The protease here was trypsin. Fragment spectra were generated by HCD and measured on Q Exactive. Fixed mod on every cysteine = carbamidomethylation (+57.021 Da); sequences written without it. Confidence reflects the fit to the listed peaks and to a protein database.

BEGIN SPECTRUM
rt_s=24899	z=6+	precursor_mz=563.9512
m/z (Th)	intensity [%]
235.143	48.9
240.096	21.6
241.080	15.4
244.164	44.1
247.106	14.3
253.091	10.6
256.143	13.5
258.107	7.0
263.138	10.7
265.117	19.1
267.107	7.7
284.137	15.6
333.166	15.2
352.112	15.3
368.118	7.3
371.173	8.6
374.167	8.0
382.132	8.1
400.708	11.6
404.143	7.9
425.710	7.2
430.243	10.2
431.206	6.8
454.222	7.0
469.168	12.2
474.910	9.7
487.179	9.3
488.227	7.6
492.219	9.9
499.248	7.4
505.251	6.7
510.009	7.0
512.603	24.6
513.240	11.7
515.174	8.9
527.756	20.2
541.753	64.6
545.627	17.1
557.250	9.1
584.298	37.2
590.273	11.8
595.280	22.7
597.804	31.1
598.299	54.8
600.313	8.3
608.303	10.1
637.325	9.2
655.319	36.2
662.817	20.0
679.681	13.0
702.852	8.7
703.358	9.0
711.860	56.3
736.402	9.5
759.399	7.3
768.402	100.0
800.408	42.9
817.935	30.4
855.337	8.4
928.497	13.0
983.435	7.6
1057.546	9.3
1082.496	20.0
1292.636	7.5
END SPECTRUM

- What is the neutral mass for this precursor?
  3377.664 Da, found by subtracting 1.00728 from the m/z and multiplying the difference by 6.

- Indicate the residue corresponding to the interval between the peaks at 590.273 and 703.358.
  Taking the difference yields 113.085, in agreement with leucine or isoleucine (L/I), residue mass 113.084.

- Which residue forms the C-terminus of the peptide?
  Lysine, K.

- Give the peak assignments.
  - y2 +PK, 244.164
- y3 +W, 430.243
- y4 +C, 590.273
- y5 +L, 703.358
- y6 +P, 800.408
- y6 2+, 400.708
- y7 +K, 928.497
- y8 +E, 1057.546
- y9 2+ +H, 597.804
- y10 2+ +D, 655.319
- y11 2+ +L, 711.860
- y11 3+, 474.910
- y12 2+ +L, 768.402
- y12 3+, 512.603
- y13 2+ +V, 817.935
- y13 3+, 545.627
- b5, 595.280
- b8 2+ +PWF, 513.240
- b9 +G, 1082.496
- b9 2+, 541.753
- b10 2+ +I, 598.299
- b11 2+ +E, 662.817
- y11-H2O 2+, 702.852
- y12-H2O 2+, 759.399
- int. YV-CO, 235.143
- int. EQ-H2O, 240.096
- int. DH, 253.091
- int. PW-CO, 256.143
- int. EQ, 258.107
- int. YV, 263.138
- int. HE, 267.107
- int. PW, 284.137
- int. DDH, 368.118
- int. PLC, 371.173
- int. DHE, 382.132
- int. PWF, 431.206
- int. PWFG, 488.227
- int. PLCW, 557.250

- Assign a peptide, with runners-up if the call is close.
  VKDDHPWFGIEQEYVLLDHEKPLCWPK - 99%

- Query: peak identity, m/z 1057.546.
  That peak, m/z 1057.546, is y8: the last 8 residues (EKPLCWPK), charge 1+.

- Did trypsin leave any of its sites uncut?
  1, located after K2.

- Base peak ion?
  The ion observed at m/z 768.402 is y12 2+. It represents the last 12 residues (LLDHEKPLCWPK), charge 2+.